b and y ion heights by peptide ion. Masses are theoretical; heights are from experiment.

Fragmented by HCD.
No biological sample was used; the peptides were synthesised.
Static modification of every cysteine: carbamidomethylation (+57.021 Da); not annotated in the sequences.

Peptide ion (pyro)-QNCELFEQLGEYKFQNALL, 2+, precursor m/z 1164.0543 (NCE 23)
'245.186': 4 [y2]
'386.113': 3 [b3]
'430.266': 3 [y4]
'515.155': 15 [b4]
'558.325': 2 [y5]
'628.240': 24 [b5]
'775.308': 19 [b6]
'833.488': 8 [y7]
'904.351': 9 [b7]
'996.551': 6 [y8]
'1006.446': 10 [b16^2+]
'1032.409': 5 [b8]
'1041.965': 100 [b17^2+]
'1051.517': 5 [y17^2+]
'1125.594': 3 [y9]
'1145.493': 25 [b9]
'1182.615': 18 [y10]
'1202.515': 4 [b10]
'1295.699': 7 [y11]
'1423.758': 3 [y12]
'1494.621': 3 [b12]
'1552.801': 3 [y13]
'1699.869': 5 [y14]
'1769.784': 2 [b14]
'1897.843': 2 [b15]

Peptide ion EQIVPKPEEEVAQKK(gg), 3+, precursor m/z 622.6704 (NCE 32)
'258.108': 41 [b2]
'261.156': 20 [y1]
'294.677': 2 [y4^2+]
'371.193': 14 [b3]
'389.251': 30 [y2]
'470.261': 1 [b4]
'517.309': 12 [y3]
'586.301': 52 [y9^2+]
'588.346': 48 [y4]
'650.349': 19 [y10^2+]
'687.415': 19 [y5]
'698.875': 100 [y11^2+]
'748.409': 38 [y12^2+]
'803.428': 2 [b14^2+]
'804.951': 13 [y13^2+]
'816.457': 9 [y6]
'945.500': 11 [y7]
'1074.543': 6 [y8]
'1171.595': 85 [y9]
'1179.589': 3 [b10]
'1299.690': 4 [y10]
'1396.743': 7 [y11]

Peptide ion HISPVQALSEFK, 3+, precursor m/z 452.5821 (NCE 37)
'147.113': 41 [y1]
'218.121': 7 [b4^2+]
'251.150': 73 [b2]
'294.181': 54 [y2]
'338.182': 100 [b3]
'423.224': 7 [y3]
'435.235': 22 [b4]
'510.256': 43 [y4]
'534.303': 39 [b5]
'623.340': 17 [y5]
'662.362': 7 [b6]
'694.377': 28 [y6]
'733.399': 3 [b7]
'822.436': 5 [y7]

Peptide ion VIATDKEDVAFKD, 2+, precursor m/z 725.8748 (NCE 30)
'134.045': 11 [y1]
'213.160': 91 [b2]
'262.140': 100 [y2]
'284.197': 24 [b3]
'409.208': 36 [y3]
'480.245': 22 [y4]
'579.314': 21 [y5]
'584.280': 21 [y10^2+]
'619.799': 99 [y11^2+]
'676.341': 29 [y12^2+]
'694.341': 10 [y6]
'823.383': 14 [y7]
'872.436': 20 [b8]
'951.478': 14 [y8]
'971.504': 23 [b9]
'1042.542': 39 [b10]
'1066.505': 22 [y9]
'1189.610': 35 [b11]
'1238.590': 85 [y11]